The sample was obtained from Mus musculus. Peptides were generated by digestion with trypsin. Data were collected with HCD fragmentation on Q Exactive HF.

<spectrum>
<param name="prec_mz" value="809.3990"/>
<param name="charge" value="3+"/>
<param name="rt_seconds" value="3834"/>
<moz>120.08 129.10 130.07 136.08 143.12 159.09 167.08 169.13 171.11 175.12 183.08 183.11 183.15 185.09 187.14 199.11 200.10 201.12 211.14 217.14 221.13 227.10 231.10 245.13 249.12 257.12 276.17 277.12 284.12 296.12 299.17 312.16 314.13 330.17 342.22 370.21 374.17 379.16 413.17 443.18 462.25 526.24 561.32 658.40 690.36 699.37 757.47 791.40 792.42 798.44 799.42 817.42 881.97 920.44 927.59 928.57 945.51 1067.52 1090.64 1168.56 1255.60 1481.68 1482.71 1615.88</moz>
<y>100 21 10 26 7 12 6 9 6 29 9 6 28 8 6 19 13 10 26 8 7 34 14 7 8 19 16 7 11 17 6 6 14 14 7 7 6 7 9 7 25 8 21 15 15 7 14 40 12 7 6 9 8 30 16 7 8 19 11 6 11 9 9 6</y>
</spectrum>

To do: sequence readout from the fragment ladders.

Precursor m/z 809.3990, charge 3+, neutral mass 2425.175 Da.

Stepping through the y ions from the C-terminus, beginning from water plus a proton (19.018):
y1 175.12: +156.10 = R
y2 276.17: +101.05 = T
y3 462.25: +186.08 = W
y4 561.32: +99.07 = V
y5 690.36: +129.04 = E
y6 791.40: +101.04 = T
y7 920.44: +129.04 = E
y8 1067.52: +147.08 = F
y9 1168.56: +101.04 = T
y10 1255.60: +87.04 = S
y12 1481.68: +226.08 = a gap, perhaps E + P
Difference between MH+ and the last y ion: 944.50 = a gap that this step does not resolve

b fragments, read from the N-terminus, starting with one proton (1.007):
b2 200.10: +199.09 = a gap, perhaps A + Q
b3 257.12: +57.02 = G
b4 370.21: +113.09 = L/I
b? 699.37: +329.16 = a gap that this step does not resolve
b? 798.44: +99.07 = V
b? 945.51: +147.07 = F

That gives {199.09}GL{329.16}VF{226.08}STFETEVWTR; these steps do not settle the rest. L is written for L/I.

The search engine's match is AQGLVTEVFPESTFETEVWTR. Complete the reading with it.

The gap of 199.09 is AQ, calculated 199.096.
The gap of 329.16 is VTE, calculated 329.159.
The gap of 226.08 is PE, calculated 226.095.
Calculated mass 2425.180 Da; observed 2425.175 Da.

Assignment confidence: confident, 99%
Marked peaks: 175.12 [y1 +R], 276.17 [y2 +T], 462.25 [y3 +W], 561.32 [y4 +V], 690.36 [y5 +E], 791.40 [y6 +T], 920.44 [y7 +E], 1067.52 [y8 +F], 1168.56 [y9 +T], 1255.60 [y10 +S], 1481.68 [y12 +PE], 200.10 [b2 +AQ], 257.12 [b3 +G], 370.21 [b4 +L], 699.37 [b7 +VTE], 798.44 [b8 +V], 945.51 [b9 +F], 183.08 [b2-NH3], 342.22 [a4], 143.12 [GL-CO internal], 171.11 [GL internal], 183.11 [VT-H2O internal], 199.11 [PE-CO internal], 201.12 [VT internal], 217.14 [FP-CO internal], 221.13 [TF-CO internal], 227.10 [PE internal], 231.10 [TE internal], 245.13 [FP internal], 249.12 [TF internal], 277.12 [FE internal], 296.12 [PES-H2O internal], 299.17 [QGL internal], 312.16 [VTE-H2O internal], 314.13 [PES internal], 330.17 [VTE internal], 374.17 [FPE internal], 120.08 [F immonium], 159.09 [W immonium]